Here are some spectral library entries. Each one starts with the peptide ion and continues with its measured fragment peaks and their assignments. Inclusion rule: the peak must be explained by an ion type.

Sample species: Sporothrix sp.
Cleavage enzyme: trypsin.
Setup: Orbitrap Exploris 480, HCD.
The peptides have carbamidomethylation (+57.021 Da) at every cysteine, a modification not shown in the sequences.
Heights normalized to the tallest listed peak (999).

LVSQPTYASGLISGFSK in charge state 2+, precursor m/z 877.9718
120.08 382 F immonium
129.10 334 y1-H2O
130.09 104 y1-NH3
136.08 418 Y immonium
147.11 225 y1
171.11 112 int GL
185.16 729 a2
199.11 151 int PT
201.12 165 int IS
213.16 622 b2
216.10 331 int SQ
226.12 174 int QP
234.15 107 y2
438.24 101 y4
525.27 237 y5
638.35 158 y6
664.35 216 y13++
808.46 168 y8
895.49 311 y9
966.53 243 y10
1129.58 205 y11
1230.64 150 y12
1327.69 999 y13
1542.80 120 y15
Probability: 0.99

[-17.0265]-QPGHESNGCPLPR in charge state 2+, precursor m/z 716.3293
175.12 841 y1
255.15 223 y2-NH3
272.17 516 y2
375.18 676 a4
403.17 598 b4
482.31 258 y4
532.22 460 b5
707.32 502 precursor-H2O++
707.82 543 precursor-H2O++ M+1
813.41 283 y7
900.44 999 y8
1029.48 874 y9
1223.57 215 y11
Probability: 0.99

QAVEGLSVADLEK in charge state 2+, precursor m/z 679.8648
129.10 999 y1-H2O
130.09 290 y1-NH3
147.11 570 y1
172.11 436 a2
182.09 327 b2-H2O
200.10 484 b2
258.15 185 y2-H2O
282.15 293 b3-NH3
286.14 246 int VEG
299.17 308 b3
389.24 172 y3
428.21 164 b4
504.26 176 y4
575.31 307 y5
670.86 301 precursor-H2O++
674.37 165 y6
761.40 491 y7
931.51 513 y9
1060.56 461 y10
1159.62 249 y11
Probability: 0.99

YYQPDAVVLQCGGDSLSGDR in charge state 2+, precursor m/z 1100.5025
136.08 576 Y immonium
175.12 440 y1
213.09 172 int PD
226.12 173 int QP
284.12 322 int PDA
292.13 181 int YQ
299.14 756 a2
327.13 348 b2
347.17 99 y3
383.19 390 int PDAV
434.20 148 y4
455.19 209 b3
482.26 222 int PDAVV
634.31 379 y6
837.39 140 b7
863.39 297 y9
928.44 290 y18-H2O++
1023.41 551 y10
1091.50 110 precursor-H2O++
1134.46 180 y11-NH3
1151.47 481 y11
1264.56 936 y12
1363.63 874 y13
1462.70 389 y14
1533.73 215 y15
1648.74 99 y16
1745.82 999 y17
Probability: 0.99

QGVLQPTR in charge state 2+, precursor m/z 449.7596
158.09 74 a2
168.08 271 b2-H2O
169.06 48 b2-NH3
175.12 310 y1
186.09 147 b2
199.11 26 int PT
242.15 116 int LQ
259.14 37 y2-NH3
267.14 132 b3-H2O
268.13 96 b3-NH3
276.17 37 y2
285.16 142 b3
299.17 25 y5-NH3++
356.19 111 y3-NH3
373.22 999 y3
380.23 59 b4-H2O
381.21 87 b4-NH3
440.75 783 precursor-H2O++
483.27 250 y4-H2O
484.25 206 y4-NH3
501.28 378 y4
508.29 95 b5-H2O
597.33 46 y5-NH3
614.36 560 y5
713.43 221 y6
770.45 227 y7
Probability: 0.99